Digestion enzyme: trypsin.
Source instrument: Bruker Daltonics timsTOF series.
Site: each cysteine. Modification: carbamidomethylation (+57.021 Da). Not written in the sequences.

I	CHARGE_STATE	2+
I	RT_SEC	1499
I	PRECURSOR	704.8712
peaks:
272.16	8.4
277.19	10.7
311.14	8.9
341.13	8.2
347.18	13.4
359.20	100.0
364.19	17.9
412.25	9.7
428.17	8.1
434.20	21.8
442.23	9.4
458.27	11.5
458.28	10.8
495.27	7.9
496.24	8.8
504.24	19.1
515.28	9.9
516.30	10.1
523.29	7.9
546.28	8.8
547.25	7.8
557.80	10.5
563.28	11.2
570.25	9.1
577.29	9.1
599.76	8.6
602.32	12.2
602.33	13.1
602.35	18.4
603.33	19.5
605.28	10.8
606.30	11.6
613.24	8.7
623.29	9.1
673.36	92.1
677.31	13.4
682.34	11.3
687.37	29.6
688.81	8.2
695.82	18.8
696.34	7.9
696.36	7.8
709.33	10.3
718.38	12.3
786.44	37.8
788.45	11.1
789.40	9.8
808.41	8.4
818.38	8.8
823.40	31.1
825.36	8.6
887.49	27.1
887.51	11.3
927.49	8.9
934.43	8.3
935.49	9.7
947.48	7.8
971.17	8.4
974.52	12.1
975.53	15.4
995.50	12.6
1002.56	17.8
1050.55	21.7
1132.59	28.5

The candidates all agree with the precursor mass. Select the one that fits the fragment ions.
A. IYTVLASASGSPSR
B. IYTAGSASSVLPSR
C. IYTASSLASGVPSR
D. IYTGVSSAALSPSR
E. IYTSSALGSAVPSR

The peptide is IYTASSLASGVPSR (C). Ion matches (b and y): 3 for A, 3 for B, 9 for C, 4 for D and 7 for E.

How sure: firm, 99%
Matched peaks: SLA internal = 272.16; y3 = 359.20; y4 = 458.28; y5 = 515.28; y12-18^2+ = 557.80; y6 = 602.33; b6-18 = 605.28; b6 = 623.29; y7 = 673.36; precursor-17^2+ = 696.36; b7-18 = 718.38; y8 = 786.44; b11 = 1050.55; y12 = 1132.59